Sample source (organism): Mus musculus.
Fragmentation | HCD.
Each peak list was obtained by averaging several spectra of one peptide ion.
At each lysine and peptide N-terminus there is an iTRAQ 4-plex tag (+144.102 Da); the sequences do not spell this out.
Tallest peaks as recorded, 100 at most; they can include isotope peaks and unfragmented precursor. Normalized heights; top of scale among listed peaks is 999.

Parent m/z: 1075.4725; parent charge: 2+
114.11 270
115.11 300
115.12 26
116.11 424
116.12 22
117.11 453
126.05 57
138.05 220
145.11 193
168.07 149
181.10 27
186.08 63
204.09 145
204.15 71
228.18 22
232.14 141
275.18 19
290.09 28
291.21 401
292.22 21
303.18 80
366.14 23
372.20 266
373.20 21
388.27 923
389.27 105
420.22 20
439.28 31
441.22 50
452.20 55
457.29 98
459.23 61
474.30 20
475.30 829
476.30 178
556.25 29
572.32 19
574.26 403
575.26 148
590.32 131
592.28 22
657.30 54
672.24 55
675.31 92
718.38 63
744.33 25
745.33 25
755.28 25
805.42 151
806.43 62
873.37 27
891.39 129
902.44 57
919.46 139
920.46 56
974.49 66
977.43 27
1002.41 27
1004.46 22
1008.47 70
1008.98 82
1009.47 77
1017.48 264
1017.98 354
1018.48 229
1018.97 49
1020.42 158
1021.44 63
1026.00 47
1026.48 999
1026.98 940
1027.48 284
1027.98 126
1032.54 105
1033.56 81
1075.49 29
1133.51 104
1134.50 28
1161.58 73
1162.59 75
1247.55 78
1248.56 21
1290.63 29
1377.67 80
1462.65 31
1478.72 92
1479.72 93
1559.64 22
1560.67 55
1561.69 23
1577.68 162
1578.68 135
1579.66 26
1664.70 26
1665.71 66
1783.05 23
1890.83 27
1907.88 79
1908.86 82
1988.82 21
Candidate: SASS(+79.97)DTSEELNSQDSPK
Probability correct: 80%
Runners-up: SAS(+79.97)SDTSEELNSQDSPK [15%]
Labelled peaks (top candidate): 114.11 -> reporter ion | 115.11 -> reporter ion | 115.12 -> reporter ion | 116.11 -> reporter ion | 116.12 -> reporter ion | 117.11 -> reporter ion | 145.11 -> tag ion | 204.15 -> a1 | 232.14 -> b1 | 275.18 -> a2 | 291.21 -> y1 | 292.22 -> y1 isotope | 303.18 -> b2 | 372.20 -> b3-H2O | 373.20 -> b3-H2O isotope | 388.27 -> y2 | 389.27 -> y2 isotope | 457.29 -> y3-H2O | 459.23 -> b4-H3PO4 | 475.30 -> y3 | 476.30 -> y3 isotope | 572.32 -> y4-H2O | 574.26 -> b5-H3PO4 | 575.26 -> b5-H3PO4 isotope | 590.32 -> y4 | 672.24 -> b5 | 675.31 -> b6-H3PO4 | 718.38 -> y5 | 755.28 -> b6-H2O | 805.42 -> y6 | 806.43 -> y6 isotope | 891.39 -> b8-H3PO4 | 902.44 -> y7-NH3 | 919.46 -> y7 | 920.46 -> y7 isotope | 1020.42 -> b9-H3PO4 | 1021.44 -> b9-H3PO4 isotope | 1026.48 -> parent-H3PO4 2+ | 1026.98 -> parent-H3PO4 2+ isotope | 1027.48 -> parent-H3PO4 2+ 2nd isotope | 1027.98 -> parent-H3PO4 2+ 3rd isotope | 1032.54 -> y8 | 1033.56 -> y8 isotope | 1075.49 -> parent 2+ | 1133.51 -> b10-H3PO4 | 1134.50 -> b10-H3PO4 isotope | 1161.58 -> y9 | 1162.59 -> y9 isotope | 1247.55 -> b11-H3PO4 | 1248.56 -> b11-H3PO4 isotope | 1290.63 -> y10 | 1377.67 -> y11 | 1462.65 -> b13-H3PO4 | 1478.72 -> y12 | 1479.72 -> y12 isotope | 1577.68 -> b14-H3PO4 | 1578.68 -> b14-H3PO4 isotope | 1579.66 -> b14-H3PO4 2nd isotope | 1664.70 -> b15-H3PO4